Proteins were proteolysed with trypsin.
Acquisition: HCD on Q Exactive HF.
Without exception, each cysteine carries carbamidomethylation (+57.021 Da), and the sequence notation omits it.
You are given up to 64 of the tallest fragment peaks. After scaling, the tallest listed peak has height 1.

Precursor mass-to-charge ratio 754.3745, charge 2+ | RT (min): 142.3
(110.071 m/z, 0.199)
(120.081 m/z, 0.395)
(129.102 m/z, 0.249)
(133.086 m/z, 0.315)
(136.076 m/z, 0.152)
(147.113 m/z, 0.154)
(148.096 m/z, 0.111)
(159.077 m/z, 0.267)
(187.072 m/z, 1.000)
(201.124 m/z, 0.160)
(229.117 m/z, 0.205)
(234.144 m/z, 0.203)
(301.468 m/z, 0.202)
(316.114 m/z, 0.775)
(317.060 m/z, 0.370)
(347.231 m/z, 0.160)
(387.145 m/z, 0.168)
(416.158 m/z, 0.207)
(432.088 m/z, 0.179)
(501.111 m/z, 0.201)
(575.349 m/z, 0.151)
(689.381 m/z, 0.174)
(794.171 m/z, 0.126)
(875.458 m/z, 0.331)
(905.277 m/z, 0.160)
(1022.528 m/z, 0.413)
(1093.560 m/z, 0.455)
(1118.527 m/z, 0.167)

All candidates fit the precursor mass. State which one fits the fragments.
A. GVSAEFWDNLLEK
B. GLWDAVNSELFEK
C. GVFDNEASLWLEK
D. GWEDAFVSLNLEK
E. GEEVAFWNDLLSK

E, which is GEEVAFWNDLLSK.

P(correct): 0.99
What each peak is: F immonium (120.081); y1-H2O (129.102); y1 (147.113); a2 (159.077); b2 (187.072); internal LS (201.124); internal EV (229.117); y2 (234.144); b3 (316.114); y3 (347.231); internal WND (416.158); y5 (575.349); y6 (689.381); y7 (875.458); y8 (1022.528); y9 (1093.560)